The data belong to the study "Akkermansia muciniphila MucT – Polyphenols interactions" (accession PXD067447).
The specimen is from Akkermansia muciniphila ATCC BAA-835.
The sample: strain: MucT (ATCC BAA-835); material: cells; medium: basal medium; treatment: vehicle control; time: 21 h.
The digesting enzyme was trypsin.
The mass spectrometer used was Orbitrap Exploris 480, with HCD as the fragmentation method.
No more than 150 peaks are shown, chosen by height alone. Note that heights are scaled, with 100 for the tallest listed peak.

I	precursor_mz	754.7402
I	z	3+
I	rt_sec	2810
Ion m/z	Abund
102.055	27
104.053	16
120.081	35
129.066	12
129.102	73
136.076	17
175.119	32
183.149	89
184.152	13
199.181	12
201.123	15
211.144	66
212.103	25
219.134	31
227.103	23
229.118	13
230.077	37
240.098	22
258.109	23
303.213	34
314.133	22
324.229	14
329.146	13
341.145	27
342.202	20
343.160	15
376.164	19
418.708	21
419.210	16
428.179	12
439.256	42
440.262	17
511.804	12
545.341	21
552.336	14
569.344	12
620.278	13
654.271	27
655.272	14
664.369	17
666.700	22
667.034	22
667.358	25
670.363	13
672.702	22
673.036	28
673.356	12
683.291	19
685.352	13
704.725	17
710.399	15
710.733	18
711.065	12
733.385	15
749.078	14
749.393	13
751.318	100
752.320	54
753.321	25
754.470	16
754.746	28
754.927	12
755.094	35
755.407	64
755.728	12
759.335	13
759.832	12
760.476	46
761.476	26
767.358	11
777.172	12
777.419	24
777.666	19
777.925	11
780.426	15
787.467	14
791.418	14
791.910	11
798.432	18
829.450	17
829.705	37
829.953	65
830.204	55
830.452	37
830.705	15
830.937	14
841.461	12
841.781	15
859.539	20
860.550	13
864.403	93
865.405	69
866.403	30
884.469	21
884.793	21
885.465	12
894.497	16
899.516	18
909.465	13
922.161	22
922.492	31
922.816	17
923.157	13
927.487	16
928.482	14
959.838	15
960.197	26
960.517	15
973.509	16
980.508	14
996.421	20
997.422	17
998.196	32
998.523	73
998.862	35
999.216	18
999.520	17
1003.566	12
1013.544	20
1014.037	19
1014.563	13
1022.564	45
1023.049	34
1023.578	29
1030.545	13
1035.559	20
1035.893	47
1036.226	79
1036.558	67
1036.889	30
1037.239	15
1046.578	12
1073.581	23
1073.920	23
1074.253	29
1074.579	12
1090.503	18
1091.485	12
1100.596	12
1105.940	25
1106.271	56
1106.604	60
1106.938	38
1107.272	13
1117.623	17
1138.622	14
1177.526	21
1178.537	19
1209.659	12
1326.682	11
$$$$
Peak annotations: 219.134 y(2), 787.467 y(8), 1117.623 y(11), 258.109 b(2), 685.352 b(6), 798.432 b(7), 927.487 b(8), 998.523 b(9), 830.937 b(15)++, 1022.564 b(19)++, 201.123 y(2)-H2O, 1100.596 y(11)-NH3, 240.098 b(2)-H2O, 780.426 b(7)-H2O, 909.465 b(8)-H2O, 980.508 b(9)-H2O, 1013.544 b(19)-H2O++, 102.055 a(1), 749.078 p-NH3+++, 754.746 p+++, 120.081 immonium F, 999.520 b(9) isotope
Peptide: EQLDKAIEAFCKVGKNLGVIS
Probability: 0.90
Could also be: none in contention
Chemical formula: C100H168N26O31S; Share of listed intensity explained: 13%; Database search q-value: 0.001; Taxon: Akkermansia muciniphila; Measured neutral mass: 2261.199 Da